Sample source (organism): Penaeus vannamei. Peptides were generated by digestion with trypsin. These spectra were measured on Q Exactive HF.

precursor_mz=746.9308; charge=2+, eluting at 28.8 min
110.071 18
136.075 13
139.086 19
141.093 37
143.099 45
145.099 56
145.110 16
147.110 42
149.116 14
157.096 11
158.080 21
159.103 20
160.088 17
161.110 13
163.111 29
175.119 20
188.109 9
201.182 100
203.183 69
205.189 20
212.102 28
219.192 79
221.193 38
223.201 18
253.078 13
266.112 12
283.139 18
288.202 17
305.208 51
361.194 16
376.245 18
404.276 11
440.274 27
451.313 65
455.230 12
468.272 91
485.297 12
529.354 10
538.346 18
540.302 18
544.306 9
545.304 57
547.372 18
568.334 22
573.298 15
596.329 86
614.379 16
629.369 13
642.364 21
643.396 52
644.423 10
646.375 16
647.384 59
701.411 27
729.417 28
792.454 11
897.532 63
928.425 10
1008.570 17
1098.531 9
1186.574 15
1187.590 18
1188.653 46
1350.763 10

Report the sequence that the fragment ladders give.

With a charge of 2+, the precursor at m/z 746.9308 amounts to 1491.847 Da as a neutral molecule.

y series, C-terminal end first, starting from the mass of water plus a proton (19.018):
y1 451.313: +432.295 = K(+304.21)
y2 614.379: +163.066 = Y
y3 701.411: +87.032 = S
y5 897.532: +196.121 = a gap that fits P + V (order open)
MH+ - last y ion: 595.32 = a gap that fits Q + Y, after taking off the terminal +304.21 (order open)

The b series is read from the N-terminus and starts from a proton (1.007):
b1 468.272: +467.265 = Y with the terminal +304.21
b2 596.329: +128.057 = Q
b4 792.454: +196.125 = a gap that fits P + V (order open)
Between the last b ion and the whole peptide (MH+ - H2O): 682.39 = an unassigned stretch

So far the sequence reads (itraq8)-YQ[gap 196.125]SYK(itraq8), with masses in place of the unread parts.

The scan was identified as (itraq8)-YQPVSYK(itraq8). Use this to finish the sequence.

The gap of 196.125 is PV, calculated 196.121.
The whole peptide comes to 1491.855 Da, against 1491.847 measured.

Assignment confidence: 98%
Peak labels: 136.075 = imm(Y), 440.274 = a1, 451.313 = y1, 468.272 = b1, 568.334 = a2, 596.329 = b2, 614.379 = y2, 701.411 = y3, 792.454 = b4, 897.532 = y5, 1008.570 = y6-17